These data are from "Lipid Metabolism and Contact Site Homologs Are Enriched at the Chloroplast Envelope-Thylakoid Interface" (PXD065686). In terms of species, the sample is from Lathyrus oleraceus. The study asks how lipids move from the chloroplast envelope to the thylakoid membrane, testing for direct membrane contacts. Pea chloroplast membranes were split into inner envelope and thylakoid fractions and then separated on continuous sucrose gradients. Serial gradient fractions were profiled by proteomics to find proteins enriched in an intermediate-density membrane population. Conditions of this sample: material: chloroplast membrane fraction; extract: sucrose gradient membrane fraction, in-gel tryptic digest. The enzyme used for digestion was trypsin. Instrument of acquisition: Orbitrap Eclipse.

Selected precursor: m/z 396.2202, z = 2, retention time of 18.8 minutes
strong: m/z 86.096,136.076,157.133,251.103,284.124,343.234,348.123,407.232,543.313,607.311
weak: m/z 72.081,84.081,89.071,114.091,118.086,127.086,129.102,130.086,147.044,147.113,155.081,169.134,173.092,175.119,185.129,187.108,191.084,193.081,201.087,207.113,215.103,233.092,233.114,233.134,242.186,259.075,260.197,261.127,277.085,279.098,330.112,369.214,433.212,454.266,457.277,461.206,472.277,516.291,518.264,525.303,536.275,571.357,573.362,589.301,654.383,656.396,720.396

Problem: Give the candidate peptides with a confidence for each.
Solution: AIAEM(ox)LK
Reliability: 99%

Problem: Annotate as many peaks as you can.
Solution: 147.113 (y1); 260.197 (y2); 407.232 (y3); 536.275 (y4); 607.311 (y5); 720.396 (y6); 185.129 (b2); 129.102 (y1-H2O); 130.086 (y1-NH3); 242.186 (y2-H2O); 343.234 (y3-CH4SO); 472.277 (y4-CH4SO); 518.264 (y4-H2O); 543.313 (y5-CH4SO); 589.301 (y5-H2O); 656.396 (y6-CH4SO); 157.133 (a2); 173.092 (internal-AE-CO); 201.087 (internal-AE); 233.134 (internal-M(ox)L-CO); 259.075 (internal-EM(ox)-H2O); 261.127 (internal-M(ox)L); 277.085 (internal-EM(ox)); 330.112 (internal-AEM(ox)-H2O); 348.123 (internal-AEM(ox)); 461.206 (internal-IAEM(ox)); 84.081 (imm K-NH3); 86.096 (imm L/I)

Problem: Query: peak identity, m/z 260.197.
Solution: The peak at m/z 260.197 is the ion y2, which here means the last 2 residues (LK), charge 1+.

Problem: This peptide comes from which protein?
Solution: Protein NLRC3 (KIW84_023345, A0A9D4YDX6, Pisum sativum), residues 277 to 283 (other genes whose proteins hold it: 1).

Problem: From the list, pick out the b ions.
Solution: b2.